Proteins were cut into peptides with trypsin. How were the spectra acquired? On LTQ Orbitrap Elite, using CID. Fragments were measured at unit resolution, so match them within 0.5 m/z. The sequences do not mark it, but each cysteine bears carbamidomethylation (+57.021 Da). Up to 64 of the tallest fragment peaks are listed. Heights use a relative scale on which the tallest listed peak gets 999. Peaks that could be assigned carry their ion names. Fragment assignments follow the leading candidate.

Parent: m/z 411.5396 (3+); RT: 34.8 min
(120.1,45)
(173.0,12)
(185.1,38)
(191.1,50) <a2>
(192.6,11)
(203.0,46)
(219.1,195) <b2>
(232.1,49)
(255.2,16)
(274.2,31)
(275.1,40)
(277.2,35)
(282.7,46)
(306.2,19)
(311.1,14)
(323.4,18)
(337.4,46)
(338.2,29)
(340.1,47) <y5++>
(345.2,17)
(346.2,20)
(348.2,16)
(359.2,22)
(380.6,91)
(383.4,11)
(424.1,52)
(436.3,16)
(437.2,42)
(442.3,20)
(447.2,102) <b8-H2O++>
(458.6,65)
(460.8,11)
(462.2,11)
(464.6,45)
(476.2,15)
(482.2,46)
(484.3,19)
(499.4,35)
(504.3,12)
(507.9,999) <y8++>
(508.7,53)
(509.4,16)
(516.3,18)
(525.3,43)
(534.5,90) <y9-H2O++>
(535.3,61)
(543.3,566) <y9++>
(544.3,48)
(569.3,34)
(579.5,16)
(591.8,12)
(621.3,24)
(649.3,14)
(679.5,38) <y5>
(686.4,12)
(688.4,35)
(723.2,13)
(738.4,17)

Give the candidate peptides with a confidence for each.
FASTFDKNFR
Estimated confidence: 99%

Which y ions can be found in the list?
y5, y8 and y9.